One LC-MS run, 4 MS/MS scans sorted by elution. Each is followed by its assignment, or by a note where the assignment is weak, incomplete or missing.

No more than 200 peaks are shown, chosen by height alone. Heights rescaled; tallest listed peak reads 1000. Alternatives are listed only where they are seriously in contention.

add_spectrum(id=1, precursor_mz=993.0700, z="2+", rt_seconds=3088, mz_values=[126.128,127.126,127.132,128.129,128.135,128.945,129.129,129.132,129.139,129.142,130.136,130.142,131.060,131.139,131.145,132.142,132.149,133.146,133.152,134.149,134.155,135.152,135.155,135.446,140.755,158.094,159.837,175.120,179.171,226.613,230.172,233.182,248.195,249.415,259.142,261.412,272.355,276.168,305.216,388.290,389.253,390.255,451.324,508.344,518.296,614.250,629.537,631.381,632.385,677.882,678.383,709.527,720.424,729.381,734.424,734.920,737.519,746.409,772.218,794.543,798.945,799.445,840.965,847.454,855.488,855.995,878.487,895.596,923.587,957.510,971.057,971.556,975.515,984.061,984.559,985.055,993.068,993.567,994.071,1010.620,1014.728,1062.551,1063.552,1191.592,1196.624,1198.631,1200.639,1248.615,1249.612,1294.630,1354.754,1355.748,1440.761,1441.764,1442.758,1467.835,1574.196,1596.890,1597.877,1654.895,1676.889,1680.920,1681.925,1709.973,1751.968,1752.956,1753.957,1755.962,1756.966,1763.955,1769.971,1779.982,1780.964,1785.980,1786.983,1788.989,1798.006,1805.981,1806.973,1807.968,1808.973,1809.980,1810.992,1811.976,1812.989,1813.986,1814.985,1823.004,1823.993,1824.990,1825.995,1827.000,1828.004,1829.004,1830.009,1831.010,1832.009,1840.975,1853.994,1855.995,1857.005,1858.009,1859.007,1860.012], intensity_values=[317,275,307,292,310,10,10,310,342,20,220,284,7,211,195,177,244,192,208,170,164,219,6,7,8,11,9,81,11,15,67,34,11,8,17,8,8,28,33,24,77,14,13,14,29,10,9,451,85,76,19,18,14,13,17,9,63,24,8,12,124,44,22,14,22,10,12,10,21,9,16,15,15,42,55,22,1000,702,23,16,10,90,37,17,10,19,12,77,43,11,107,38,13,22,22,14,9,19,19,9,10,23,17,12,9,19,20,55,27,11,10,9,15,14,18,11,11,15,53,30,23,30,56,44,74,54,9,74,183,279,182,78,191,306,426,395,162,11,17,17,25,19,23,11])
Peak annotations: 175.120 y1 +R, 276.168 y2 +T, 389.253 y3 +I, 518.296 y4 +E, 631.381 y5 +I, 746.409 y6 +D, 847.454 y7 +T, 975.515 y8 +Q, 1062.551 y9 +S, 1191.592 y10 +E, 1248.615 y11 +G, 737.519 b1 +[TMTpro]-K[TMTpro], 794.543 b2 +G, 923.587 b3 +E, 1010.620 b4 +S, 1354.754 b7 +QTD, 677.882 b7(2+), 1467.835 b8 +I, 734.424 b8(2+), 1596.890 b9 +E, 798.945 b9(2+), 1709.973 b10 +I, 855.488 b10(2+), 158.094 y1-NH3, 259.142 y2-NH3, 729.381 y6-NH3, 957.510 y8-H2O, 709.527 a1, 895.596 a3, 984.061 prec-H2O(2+), 984.559 prec-NH3(2+), 993.068 prec(2+), 305.216 cleaved tag, 126.128 reporter ion, 127.126 reporter ion, 127.132 reporter ion, 128.129 reporter ion, 128.135 reporter ion, 129.129 reporter ion, 129.132 reporter ion, 129.139 reporter ion, 129.142 reporter ion, 130.136 reporter ion, 130.142 reporter ion, 131.139 reporter ion, 131.145 reporter ion, 132.142 reporter ion, 132.149 reporter ion, 133.146 reporter ion, 133.152 reporter ion, 134.149 reporter ion, 134.155 reporter ion, 135.152 reporter ion, 135.155 reporter ion, 390.255 y3+i, 632.385 y5+i, 678.383 b7(2+)+i, 734.920 b8(2+)+i, 799.445 b9(2+)+i, 855.995 b10(2+)+i, 985.055 prec-NH3(2+)+i, 993.567 prec(2+)+i, 994.071 prec(2+)+2i, 1063.552 y9+i, 1249.612 y11+i, 1355.748 b7+i
Peptide call: [TMTpro]-K[TMTpro]GESQTDIEITR (very strong)
Intensity explained: 69%; Cleavages seen: 11 of 11; Neutral mass: 1984.125 Da; Order not shown by the fragments: none

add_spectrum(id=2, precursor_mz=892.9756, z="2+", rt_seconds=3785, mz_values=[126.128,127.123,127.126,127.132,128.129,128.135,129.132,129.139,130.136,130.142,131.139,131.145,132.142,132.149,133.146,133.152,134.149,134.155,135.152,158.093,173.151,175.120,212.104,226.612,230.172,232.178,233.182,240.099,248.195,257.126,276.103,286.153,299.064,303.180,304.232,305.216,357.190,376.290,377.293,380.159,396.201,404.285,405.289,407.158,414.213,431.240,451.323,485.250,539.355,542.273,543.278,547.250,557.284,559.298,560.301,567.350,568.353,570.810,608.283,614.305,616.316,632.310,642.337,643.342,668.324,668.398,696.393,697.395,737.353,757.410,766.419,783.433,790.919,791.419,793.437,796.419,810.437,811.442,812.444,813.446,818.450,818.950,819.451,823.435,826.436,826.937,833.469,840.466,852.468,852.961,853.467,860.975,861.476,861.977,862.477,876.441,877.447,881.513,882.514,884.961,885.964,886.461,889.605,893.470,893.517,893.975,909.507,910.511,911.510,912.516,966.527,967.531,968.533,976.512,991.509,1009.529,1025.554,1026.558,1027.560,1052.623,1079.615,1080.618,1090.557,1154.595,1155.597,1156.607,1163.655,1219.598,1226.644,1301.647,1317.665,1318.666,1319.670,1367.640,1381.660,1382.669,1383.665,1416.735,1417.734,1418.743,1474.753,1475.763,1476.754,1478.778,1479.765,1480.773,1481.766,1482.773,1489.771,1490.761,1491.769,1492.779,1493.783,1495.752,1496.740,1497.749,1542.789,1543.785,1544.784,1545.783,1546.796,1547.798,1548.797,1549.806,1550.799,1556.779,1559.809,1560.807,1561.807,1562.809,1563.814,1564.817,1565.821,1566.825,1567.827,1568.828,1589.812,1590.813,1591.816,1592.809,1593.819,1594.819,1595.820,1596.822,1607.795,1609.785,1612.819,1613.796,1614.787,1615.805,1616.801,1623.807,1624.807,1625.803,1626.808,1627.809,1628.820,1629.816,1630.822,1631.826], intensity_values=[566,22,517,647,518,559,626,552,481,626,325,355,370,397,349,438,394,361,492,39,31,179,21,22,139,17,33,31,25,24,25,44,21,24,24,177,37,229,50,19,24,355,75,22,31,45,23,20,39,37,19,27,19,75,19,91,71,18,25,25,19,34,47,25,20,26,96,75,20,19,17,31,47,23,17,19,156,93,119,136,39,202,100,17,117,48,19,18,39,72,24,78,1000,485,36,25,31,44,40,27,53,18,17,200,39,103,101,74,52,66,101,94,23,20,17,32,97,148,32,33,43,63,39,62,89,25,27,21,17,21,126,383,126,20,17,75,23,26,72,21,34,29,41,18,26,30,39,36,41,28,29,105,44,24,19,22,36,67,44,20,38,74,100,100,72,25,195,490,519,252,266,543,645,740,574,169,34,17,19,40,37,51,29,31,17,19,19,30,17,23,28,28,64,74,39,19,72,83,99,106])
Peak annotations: 175.120 y1 +R, 303.180 y2 +Q, 431.240 y3 +Q, 559.298 y4 +Q, 876.441 y7 +GLM[Oxidation], 1381.660 y11, 404.285 b1 +[TMTpro]-V, 567.350 b2 +Y, 696.393 b3 +E, 810.437 b4 +N, 909.507 b5 +V, 966.527 b6 +G, 1079.615 b7 +L, 1226.644 b8 +M[Oxidation], 158.093 y1-NH3, 286.153 y2-NH3, 414.213 y3-NH3, 542.273 y4-NH3, 642.337 y5-CH4SO, 812.444 y7-CH4SO, 911.510 y8-CH4SO, 1025.554 y9-CH4SO, 1154.595 y10-CH4SO, 1317.665 y11-CH4SO, 1592.809 b11-H2O, 376.290 a1, 539.355 a2, 668.398 a3, 881.513 a5, 860.975 prec-CH4SO(2+), 305.216 cleaved tag, 126.128 reporter ion, 127.123 reporter ion, 127.126 reporter ion, 127.132 reporter ion, 128.129 reporter ion, 128.135 reporter ion, 129.132 reporter ion, 129.139 reporter ion, 130.136 reporter ion, 130.142 reporter ion, 131.139 reporter ion, 131.145 reporter ion, 132.142 reporter ion, 132.149 reporter ion, 133.146 reporter ion, 133.152 reporter ion, 134.149 reporter ion, 134.155 reporter ion, 135.152 reporter ion, 377.293 a1+i, 405.289 b1+i, 543.278 y4-NH3+i, 560.301 y4+i, 568.353 b2+i, 643.342 y5-CH4SO+i, 697.395 b3+i, 811.442 b4+i, 882.514 a5+i, 910.511 b5+i, 967.531 b6+i, 968.533 b6+2i, 1593.819 b11-H2O+i, 1594.819 b11-H2O+2i, 1595.820 b11-H2O+3i
Peptide call: [TMTpro]-VYENVGLM[Oxidation]QQQR (very strong)
Intensity explained: 51%; Cleavages seen: 11 of 11; Neutral mass: 1783.937 Da; Order not shown by the fragments: none

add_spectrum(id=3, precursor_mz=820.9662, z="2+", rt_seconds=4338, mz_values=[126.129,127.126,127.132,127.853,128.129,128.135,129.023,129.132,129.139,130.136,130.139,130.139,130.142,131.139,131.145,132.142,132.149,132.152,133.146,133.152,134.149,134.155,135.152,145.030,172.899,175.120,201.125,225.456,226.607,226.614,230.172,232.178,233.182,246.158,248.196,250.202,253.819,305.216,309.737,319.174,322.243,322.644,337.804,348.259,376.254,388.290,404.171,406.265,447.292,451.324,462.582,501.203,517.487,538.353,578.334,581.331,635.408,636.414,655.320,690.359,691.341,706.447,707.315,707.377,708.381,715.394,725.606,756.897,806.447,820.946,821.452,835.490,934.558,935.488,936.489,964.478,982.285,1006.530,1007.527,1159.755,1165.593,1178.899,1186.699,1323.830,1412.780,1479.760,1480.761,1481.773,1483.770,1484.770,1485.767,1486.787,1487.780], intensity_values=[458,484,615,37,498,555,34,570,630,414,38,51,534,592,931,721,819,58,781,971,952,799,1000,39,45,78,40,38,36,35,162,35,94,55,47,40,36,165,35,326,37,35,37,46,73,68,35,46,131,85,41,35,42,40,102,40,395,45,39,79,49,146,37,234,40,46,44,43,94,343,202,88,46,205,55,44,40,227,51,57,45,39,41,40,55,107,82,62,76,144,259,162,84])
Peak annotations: 451.324 y1 +K[TMTpro], 538.353 y2 +S, 635.408 y3 +P, 706.447 y4 +A, 835.490 y5 +E, 934.558 y6 +V, 376.254 b1 +[TMTpro]-A, 447.292 b2 +A, 578.334 b3 +M, 707.377 b4 +E, 806.447 b5 +V, 935.488 b6 +E, 1006.530 b7 +A, 348.259 a1, 305.216 cleaved tag, 126.129 reporter ion, 127.126 reporter ion, 127.132 reporter ion, 128.129 reporter ion, 128.135 reporter ion, 129.132 reporter ion, 129.139 reporter ion, 130.136 reporter ion, 130.139 reporter ion, 130.139 reporter ion, 130.142 reporter ion, 131.139 reporter ion, 131.145 reporter ion, 132.142 reporter ion, 132.149 reporter ion, 132.152 reporter ion, 133.146 reporter ion, 133.152 reporter ion, 134.149 reporter ion, 134.155 reporter ion, 135.152 reporter ion, 636.414 y3+i, 708.381 b4+i, 936.489 b6+i, 1007.527 b7+i
Peptide call: [TMTpro]-AAMEVEAPSK[TMTpro] (very strong)
Intensity explained: 79%; Cleavages seen: 9 of 9; Neutral mass: 1639.918 Da; Order not shown by the fragments: none

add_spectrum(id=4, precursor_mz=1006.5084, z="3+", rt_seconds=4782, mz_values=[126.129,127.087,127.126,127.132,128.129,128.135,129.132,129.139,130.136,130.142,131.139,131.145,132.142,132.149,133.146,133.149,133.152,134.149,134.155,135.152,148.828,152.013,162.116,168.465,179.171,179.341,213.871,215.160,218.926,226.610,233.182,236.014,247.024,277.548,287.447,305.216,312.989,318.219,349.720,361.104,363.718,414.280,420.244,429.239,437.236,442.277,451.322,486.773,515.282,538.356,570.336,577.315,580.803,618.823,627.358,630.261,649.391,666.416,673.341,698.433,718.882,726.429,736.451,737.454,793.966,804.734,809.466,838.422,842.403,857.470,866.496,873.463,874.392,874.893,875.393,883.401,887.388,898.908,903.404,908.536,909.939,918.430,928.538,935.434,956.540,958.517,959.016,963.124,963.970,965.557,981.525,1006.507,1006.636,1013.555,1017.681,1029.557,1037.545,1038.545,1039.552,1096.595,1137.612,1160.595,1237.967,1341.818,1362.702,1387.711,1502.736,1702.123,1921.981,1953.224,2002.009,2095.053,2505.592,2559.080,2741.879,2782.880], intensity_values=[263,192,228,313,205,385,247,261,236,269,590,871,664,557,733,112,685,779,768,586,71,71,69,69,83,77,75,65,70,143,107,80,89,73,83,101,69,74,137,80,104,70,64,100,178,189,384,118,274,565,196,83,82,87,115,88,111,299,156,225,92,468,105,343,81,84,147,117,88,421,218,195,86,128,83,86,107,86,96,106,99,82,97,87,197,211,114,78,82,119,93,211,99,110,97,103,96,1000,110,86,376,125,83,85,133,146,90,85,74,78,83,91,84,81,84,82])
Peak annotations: 451.322 y1 +K[TMTpro], 538.356 y2 +S, 666.416 y3 +Q, 737.454 y4 +A, 866.496 y5 +E, 981.525 y6 +D, 1038.545 y7 +G, 1137.612 y8 +V, 1387.711 y10 +SY, 1502.736 y11 +D, 649.391 y3-NH3, 1006.507 prec(3+), 305.216 cleaved tag, 126.129 reporter ion, 127.126 reporter ion, 127.132 reporter ion, 128.129 reporter ion, 128.135 reporter ion, 129.132 reporter ion, 129.139 reporter ion, 130.136 reporter ion, 130.142 reporter ion, 131.139 reporter ion, 131.145 reporter ion, 132.142 reporter ion, 132.149 reporter ion, 133.146 reporter ion, 133.149 reporter ion, 133.152 reporter ion, 134.149 reporter ion, 134.155 reporter ion, 135.152 reporter ion, 1039.552 y7+i
Peptide call: [Acetyl]-HQGVM[Oxidation]VGMGQK[TMTpro]DSYVGDEAQSK[TMTpro] (moderate); else [Acetyl]-HQGVMVGM[Oxidation]GQK[TMTpro]DSYVGDEAQSK[TMTpro] (very weak)
Neutral mass: 3016.503 Da

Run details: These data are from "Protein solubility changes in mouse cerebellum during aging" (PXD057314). Taxonomy: Mus musculus. The study examines how protein solubility in mouse cerebellum changes with age, profiling soluble and insoluble (insolubilome) tissue fractions. Samples were pooled in one 18-plex TMT set, and each run is one basic pH reverse phase fraction of that pooled mix. Tissue fractions separated on short gels, in-gel trypsin digestion, TMT 18-plex labelling, pooling, basic pH RP offline fractionation, then nano C18 RP LC-MS/MS (90 min) on Orbitrap Exploris 480 in data-dependent HCD mode. Sample conditions: run type: fraction series; material: cerebellum; fraction: 64. enzyme=trypsin. The peptide ions were fragmented by HCD; the mass spectrometer was Orbitrap Exploris 480.